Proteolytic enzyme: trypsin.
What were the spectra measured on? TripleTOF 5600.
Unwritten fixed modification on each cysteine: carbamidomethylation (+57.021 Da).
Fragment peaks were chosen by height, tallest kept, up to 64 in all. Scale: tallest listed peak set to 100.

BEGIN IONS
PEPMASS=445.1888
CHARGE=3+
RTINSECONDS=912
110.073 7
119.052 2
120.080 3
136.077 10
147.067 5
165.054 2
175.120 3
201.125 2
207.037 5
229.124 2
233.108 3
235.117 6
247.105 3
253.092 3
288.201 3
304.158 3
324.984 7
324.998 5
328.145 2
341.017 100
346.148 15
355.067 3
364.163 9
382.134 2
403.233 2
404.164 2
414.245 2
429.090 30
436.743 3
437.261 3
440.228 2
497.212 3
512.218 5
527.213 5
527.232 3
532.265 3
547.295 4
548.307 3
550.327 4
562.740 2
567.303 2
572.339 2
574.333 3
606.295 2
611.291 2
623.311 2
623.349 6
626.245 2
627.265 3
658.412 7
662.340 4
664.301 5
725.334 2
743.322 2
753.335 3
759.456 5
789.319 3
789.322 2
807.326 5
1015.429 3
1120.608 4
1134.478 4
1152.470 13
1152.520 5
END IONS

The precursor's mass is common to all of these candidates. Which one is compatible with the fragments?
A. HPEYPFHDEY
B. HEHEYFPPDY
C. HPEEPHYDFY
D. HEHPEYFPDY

(A)

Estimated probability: 90%
Fragment assignments:
y6+ 807.326
y6++ 404.164
b2+ 235.117
b3+ 364.163
b4+ 527.232
b8++ 512.218
b9+ 1152.470
y6-H2O+ 789.319
b3-H2O+ 346.148
b6-H2O+ 753.335
b9-H2O+ 1134.478
int. HDE 382.134
int. PFHD 497.212
imm(H) 110.073
imm(F) 120.080
imm(Y) 136.077